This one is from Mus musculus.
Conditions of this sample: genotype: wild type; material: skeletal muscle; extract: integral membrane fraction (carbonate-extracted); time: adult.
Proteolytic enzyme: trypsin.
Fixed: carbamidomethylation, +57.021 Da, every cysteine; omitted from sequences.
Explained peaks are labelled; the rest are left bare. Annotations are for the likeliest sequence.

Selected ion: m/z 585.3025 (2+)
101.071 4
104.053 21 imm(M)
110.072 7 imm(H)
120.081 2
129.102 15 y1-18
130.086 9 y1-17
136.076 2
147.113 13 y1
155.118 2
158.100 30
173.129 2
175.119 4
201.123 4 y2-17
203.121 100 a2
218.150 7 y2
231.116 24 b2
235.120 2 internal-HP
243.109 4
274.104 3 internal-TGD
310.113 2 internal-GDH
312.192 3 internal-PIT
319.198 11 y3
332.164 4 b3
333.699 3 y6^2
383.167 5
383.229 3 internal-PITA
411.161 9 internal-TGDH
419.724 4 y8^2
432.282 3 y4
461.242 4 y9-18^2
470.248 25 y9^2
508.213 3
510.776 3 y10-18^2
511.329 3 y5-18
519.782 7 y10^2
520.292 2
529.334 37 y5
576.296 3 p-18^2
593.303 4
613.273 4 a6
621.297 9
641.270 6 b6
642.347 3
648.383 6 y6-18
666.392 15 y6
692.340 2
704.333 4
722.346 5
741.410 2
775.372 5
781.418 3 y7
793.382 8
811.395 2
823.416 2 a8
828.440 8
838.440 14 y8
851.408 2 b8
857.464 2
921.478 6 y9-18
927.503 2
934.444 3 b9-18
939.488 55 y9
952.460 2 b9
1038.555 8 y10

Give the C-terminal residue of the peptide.
Residue: lysine (K).

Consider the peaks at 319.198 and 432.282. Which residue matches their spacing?
The gap equals 113.084 and corresponds to leucine or isoleucine (L/I), which has a residue mass of 113.084.

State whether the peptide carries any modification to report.
No, nothing to report.

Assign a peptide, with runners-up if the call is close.
MVTGDHPITAK (99%)

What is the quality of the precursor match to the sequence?
We calculate m/z 585.3028, so the error is -0.5 ppm.

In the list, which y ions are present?
y1, y2, y3, y4, y5, y6, y7, y8, y9 and y10.

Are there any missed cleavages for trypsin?
No, none.

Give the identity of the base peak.
The signal at m/z 203.121 is annotated a2: the first 2 residues (MV), charge 1+, minus CO.